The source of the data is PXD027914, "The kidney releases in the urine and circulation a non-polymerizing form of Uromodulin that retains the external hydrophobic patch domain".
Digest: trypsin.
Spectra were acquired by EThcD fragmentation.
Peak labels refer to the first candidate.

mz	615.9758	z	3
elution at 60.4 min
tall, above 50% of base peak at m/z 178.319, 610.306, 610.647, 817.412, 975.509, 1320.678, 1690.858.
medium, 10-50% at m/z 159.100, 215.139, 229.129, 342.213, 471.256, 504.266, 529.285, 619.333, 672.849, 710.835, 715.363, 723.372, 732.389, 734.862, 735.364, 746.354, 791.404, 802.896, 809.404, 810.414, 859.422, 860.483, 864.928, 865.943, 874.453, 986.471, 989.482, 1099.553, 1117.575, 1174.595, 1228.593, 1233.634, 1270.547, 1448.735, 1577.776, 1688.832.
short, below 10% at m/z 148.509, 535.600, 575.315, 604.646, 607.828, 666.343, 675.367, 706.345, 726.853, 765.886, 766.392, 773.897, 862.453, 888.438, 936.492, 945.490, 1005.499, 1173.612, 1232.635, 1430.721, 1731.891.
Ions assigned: z1 (159.100), precursor-NH3³⁺ (610.306), z5 (619.333), c6 (666.343), b12²⁺ (706.345), z12²⁺ (726.853), y12²⁺ (734.862), y12²⁺ 13C (735.364), b13-NH3²⁺ (746.354), y13²⁺ (791.404), z14²⁺ (864.928), c8 (936.492), c9 (1099.553), c10 (1228.593), c14 (1688.832)
Likeliest peptide: TYIAAENRYESIPYR
Certainty: 99%
Modified residues: none; Monoisotopic mass: 1844.9057 Da; Mass error: -0.1 ppm; Matched intensity: 18%; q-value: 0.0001; Precursor neutral mass: 1844.906 Da